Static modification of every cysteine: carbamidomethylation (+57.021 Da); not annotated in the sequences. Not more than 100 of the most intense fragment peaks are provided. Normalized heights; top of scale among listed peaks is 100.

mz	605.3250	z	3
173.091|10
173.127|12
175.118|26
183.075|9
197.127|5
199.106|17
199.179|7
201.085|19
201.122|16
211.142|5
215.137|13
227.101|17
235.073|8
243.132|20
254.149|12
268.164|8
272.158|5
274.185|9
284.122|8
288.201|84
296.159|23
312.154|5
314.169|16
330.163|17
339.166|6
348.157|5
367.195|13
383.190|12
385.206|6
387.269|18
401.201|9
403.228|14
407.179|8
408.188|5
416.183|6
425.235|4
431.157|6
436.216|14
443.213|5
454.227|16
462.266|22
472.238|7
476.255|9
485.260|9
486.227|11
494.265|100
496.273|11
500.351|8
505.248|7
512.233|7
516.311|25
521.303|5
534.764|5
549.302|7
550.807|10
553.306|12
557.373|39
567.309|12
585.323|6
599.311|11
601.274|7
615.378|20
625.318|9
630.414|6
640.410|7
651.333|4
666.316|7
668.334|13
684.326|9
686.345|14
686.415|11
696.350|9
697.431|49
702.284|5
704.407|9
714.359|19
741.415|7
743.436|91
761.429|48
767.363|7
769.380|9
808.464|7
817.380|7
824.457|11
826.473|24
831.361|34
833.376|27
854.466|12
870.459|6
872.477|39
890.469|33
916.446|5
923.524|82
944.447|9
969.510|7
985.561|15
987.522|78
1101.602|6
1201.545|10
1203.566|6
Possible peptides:
  EALASLELPEGM(+15.99)GLIVR 0.99
Mods: oxidation on M12 | Monoisotopic mass: 1812.9655 Da | Mass error: -6.8 ppm | Cleavages seen: 15 of 16
Peak identities: 494.265 y9 2+; 923.524 y9-CH4SO; 987.522 y9; 697.431 y7-CH4SO; 761.429 y7; 557.373 y5; 890.469 y8; 175.118 y1; 826.473 y8-CH4SO; 296.159 b3-H2O; 462.266 y9-CH4SO 2+; 714.359 b7; 201.085 b2; 387.269 y3; 330.163 int SLE; 314.169 b3; 454.227 b5-H2O; 367.195 b4-H2O; 567.309 b6-H2O; 254.149 int LAS-H2O; 550.807 y10 2+; 173.091 a2; 274.185 y2; 401.201 int ASLE; 704.407 y6; 485.260 y9-H2O 2+; 696.350 b7-H2O; 183.075 b2-H2O; 500.351 y4; 284.122 int PEG; 969.510 y9-H2O; 472.238 b5; 640.410 y6-CH4SO; 385.206 b4; 585.323 b6; 431.157 int PEGM(+15.99); 312.154 int SLE-H2O; 272.158 int LAS

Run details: The protease used was trypsin. MS2 spectra: HCD, acquired on Orbitrap Fusion Lumos.